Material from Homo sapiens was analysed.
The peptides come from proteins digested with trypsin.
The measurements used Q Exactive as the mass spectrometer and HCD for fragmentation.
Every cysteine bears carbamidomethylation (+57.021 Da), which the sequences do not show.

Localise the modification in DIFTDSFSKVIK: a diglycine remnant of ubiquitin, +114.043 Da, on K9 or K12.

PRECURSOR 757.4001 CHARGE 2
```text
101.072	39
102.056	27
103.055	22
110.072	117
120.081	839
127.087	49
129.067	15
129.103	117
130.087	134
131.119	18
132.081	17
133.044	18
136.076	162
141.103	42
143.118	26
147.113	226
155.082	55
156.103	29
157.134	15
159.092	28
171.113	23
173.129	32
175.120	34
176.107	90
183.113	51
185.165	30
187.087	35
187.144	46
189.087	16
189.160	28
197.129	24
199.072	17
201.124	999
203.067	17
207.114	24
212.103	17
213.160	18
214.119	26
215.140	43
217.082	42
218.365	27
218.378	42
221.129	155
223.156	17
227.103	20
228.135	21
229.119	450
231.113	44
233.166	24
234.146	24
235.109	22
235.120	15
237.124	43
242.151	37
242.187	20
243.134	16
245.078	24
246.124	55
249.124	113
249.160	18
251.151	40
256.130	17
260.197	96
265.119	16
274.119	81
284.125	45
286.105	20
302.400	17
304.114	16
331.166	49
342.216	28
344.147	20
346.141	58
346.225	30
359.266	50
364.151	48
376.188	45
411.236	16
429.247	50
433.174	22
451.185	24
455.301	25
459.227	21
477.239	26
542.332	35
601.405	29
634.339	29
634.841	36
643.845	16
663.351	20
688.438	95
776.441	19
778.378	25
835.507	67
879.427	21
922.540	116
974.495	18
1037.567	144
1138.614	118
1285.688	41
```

K9, not K12, is consistent with y1 at 147.113, y2 at 260.197 and y3 at 359.266. The modification is on K9: DIFTDSFSK(gg)VIK.

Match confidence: confident, 99%
Peak assignments: {"201.12": "a2", "120.08": "imm. F", "229.12": "b2", "147.11": "y1", "221.13": "int. FT-CO", "1037.57": "y8", "130.09": "y1-NH3", "1138.61": "y9", "129.10": "y1-H2O", "922.54": "y7", "249.12": "int. FT", "260.20": "y2", "688.44": "y5", "835.51": "y6", "346.14": "int. FTD-H2O", "429.25": "int. SK(gg)V", "359.27": "y3", "364.15": "int. FTD", "376.19": "b3", "231.11": "int. FT-H2O", "217.08": "int. TD", "1285.69": "y10", "634.84": "y10-H2O++ 13C", "542.33": "int. SK(gg)VI", "185.17": "int. VI-CO", "634.34": "y10-H2O++", "601.41": "y4", "342.22": "int. K(gg)V", "477.24": "b4", "455.30": "int. K(gg)VI", "207.11": "int. SF-CO", "451.19": "int. FTDS", "235.11": "int. SF", "459.23": "b4-H2O", "242.19": "y2-H2O", "286.11": "int. TDS-H2O", "213.16": "int. VI", "203.07": "int. DS", "199.07": "int. TD-H2O", "304.11": "int. TDS", "189.09": "int. TD-CO", "411.24": "int. SK(gg)V-H2O"}